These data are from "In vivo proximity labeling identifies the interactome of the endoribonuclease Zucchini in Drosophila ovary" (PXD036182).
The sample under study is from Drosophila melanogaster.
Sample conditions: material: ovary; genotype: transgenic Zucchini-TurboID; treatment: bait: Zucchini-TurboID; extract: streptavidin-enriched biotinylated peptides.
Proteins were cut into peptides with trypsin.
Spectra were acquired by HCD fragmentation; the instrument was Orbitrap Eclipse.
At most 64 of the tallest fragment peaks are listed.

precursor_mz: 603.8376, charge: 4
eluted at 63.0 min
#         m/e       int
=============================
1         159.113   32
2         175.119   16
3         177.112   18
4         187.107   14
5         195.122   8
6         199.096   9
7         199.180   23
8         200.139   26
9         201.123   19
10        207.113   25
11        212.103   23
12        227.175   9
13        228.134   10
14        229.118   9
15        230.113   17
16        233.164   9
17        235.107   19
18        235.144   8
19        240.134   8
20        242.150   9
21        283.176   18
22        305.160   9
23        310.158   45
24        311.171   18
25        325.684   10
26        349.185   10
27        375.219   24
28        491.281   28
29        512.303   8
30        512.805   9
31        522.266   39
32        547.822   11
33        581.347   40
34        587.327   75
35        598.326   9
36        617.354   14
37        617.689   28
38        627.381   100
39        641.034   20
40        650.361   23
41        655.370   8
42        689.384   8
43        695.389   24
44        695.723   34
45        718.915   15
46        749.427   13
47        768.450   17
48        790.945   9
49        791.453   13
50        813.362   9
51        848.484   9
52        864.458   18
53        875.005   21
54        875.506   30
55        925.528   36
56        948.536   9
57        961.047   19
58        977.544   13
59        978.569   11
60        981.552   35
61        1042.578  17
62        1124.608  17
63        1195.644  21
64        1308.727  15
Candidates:
1) AASVYATGGVVKLAFLDVKAFER (confident)
PTMs: none
Formula: C112H178N28O31
Matched intensity: 46%
Bonds covered: 17 of 22
Source protein: cAMP-dependent protein kinase type II regulatory subunit (Pka-R2, P81900)
Location: 321-343
Protein's organism: Drosophila melanogaster
Stretches of unproven order: A1-S3, G8-V10, F21-E22
Matched peaks: y4 522.266 | y17++ 925.528 | b20++ 981.552 | y19+++ isotope 695.723 | y16++ isotope 875.506 | y17+++ isotope 617.689 | y6++ 375.219 | y19+++ 695.389 | b3-H2O 212.103 | y5 650.361 | y16++ 875.005 | y10 1195.644 | y18+++ 641.034 | y18++ 961.047 | y7 864.458 | b4-H2O 311.171 | y19++ 1042.578 | b3 230.113 | y13++ 768.450 | y9 1124.608 | y1 175.119 | y12++ 718.915 | y11 1308.727 | y17+++ 617.354 | y8 977.544 | y6 749.427 | y5++ 325.684 | y10++ 598.326